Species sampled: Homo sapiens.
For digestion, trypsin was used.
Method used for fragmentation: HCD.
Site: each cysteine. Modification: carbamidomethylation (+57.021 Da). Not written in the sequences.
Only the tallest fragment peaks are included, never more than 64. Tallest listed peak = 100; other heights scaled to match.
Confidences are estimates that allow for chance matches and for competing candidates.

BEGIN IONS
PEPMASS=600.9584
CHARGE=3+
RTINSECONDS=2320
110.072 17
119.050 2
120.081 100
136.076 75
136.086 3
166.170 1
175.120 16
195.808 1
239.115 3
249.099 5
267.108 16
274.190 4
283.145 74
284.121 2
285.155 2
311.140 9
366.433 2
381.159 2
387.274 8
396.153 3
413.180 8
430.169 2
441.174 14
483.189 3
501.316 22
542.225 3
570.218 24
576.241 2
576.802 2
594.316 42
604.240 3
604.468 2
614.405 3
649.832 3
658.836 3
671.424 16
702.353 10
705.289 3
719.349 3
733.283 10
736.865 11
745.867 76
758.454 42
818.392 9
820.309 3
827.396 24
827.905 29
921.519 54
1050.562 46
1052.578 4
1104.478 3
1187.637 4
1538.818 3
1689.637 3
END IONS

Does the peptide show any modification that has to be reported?
None to report.

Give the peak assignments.
y1 = 175.120, y2 = 274.190, y3 = 387.274, y4 = 501.316, y5 = 614.405, y6 = 671.424, y7 = 758.454, y8 = 921.519, y9 = 1050.562, y10++ = 594.316, y11++ = 658.836, y12++ = 702.353, y13++ = 745.867, y14++ = 827.396, b2 = 311.140, y11-H2O++ = 649.832, y13-H2O++ = 736.865, y14-H2O++ = 818.392, a2 = 283.145, internal EH-CO = 239.115, internal EH-H2O = 249.099, internal EH = 267.108, internal GLN = 285.155, internal EHE = 396.153, internal SSEH = 441.174, Imm-H = 110.072, Imm-F = 120.081, Imm-Y = 136.076, y14++ 13C = 827.905

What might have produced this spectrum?
1. FYSSEHEYSGLNIVR [firm, 99%]

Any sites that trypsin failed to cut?
There are none.